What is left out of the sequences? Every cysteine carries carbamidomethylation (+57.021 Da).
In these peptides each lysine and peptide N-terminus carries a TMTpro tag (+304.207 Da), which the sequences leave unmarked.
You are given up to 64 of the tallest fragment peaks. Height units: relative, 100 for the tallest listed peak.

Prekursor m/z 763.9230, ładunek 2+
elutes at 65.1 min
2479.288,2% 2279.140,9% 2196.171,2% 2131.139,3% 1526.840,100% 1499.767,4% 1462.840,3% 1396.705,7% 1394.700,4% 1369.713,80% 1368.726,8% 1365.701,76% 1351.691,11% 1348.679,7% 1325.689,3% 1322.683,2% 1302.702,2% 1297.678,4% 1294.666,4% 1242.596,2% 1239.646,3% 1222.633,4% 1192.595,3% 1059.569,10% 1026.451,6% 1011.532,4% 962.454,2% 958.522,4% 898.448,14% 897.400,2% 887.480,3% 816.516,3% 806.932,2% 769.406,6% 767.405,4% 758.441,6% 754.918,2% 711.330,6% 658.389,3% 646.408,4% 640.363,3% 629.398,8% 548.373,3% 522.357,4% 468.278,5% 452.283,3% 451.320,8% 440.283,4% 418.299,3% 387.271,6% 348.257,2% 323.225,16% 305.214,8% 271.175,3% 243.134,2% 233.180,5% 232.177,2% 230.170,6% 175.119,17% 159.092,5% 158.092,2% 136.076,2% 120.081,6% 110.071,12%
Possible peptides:
1. YTAEEIEVLR, probability 0.99
Molecular formula: C62[13C]7H112N14[15N]2O22
Explained intensity: 38%
Backbone bonds with an ion: 9 of 9
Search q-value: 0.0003
Residues whose order the peaks leave open: none
Identified fragments: 1526.840 [p], 175.119 [y1], 898.448 [b5], 1059.569 [y9], 629.398 [y5], 305.214 [cleaved tag], 769.406 [b4], 758.441 [y6], 387.271 [y3], 468.278 [b1], 1011.532 [b6], 958.522 [y8], 440.283 [a1], 887.480 [y7], 640.363 [b3], 271.175 [y2-NH3], 1239.646 [b8], 136.076 [imm. Y], 754.918 [p-H2O 2+], 158.092 [y1-NH3]

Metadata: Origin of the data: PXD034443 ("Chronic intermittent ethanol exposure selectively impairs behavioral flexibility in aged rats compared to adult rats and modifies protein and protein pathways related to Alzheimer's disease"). The sample originates from Rattus norvegicus. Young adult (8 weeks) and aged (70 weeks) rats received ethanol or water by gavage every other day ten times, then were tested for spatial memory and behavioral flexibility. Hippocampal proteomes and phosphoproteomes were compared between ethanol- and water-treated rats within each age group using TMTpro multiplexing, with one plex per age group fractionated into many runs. Conditions of this sample: material: hippocampus; time: aged (70 weeks old at start); tmt mix: ethanol gavage and water gavage rats; fraction: 15. The digest was prepared with trypsin. Which instrument? Q Exactive HF.